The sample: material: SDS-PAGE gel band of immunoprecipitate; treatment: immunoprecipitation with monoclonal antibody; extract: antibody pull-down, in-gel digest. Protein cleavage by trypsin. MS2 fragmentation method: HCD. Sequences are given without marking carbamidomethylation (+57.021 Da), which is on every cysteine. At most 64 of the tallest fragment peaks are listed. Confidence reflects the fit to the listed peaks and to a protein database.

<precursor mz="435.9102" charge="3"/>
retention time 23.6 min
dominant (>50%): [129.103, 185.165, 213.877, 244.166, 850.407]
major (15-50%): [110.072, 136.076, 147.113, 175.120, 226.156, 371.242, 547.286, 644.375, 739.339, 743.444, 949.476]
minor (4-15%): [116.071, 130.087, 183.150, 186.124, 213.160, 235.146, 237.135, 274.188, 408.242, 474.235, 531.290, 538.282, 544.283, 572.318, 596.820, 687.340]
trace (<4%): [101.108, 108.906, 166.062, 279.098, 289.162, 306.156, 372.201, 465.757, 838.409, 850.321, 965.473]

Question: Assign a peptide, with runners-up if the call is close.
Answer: LVYDRETGKPK
Estimated confidence: confident

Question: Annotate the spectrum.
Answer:
- y2+, 244.17
- a2+, 185.17
- y1-H2O+, 129.10
- y9++, 547.29
- y2-H2O+, 226.16
- y1+, 147.11
- Imm-Y, 136.08
- y1-NH3+, 130.09
- y10++, 596.82
- b2+, 213.16
- y7++, 408.24
- y9-H2O++, 538.28
- y8++, 465.76
- Imm-K, 101.11

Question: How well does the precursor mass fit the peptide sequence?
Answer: Computed m/z 435.9102, giving -0.1 ppm error.

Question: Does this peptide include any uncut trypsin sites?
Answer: Missed after R5; count 1.

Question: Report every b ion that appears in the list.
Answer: b2.

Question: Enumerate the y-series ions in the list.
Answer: y1, y2, y7, y8, y9 and y10.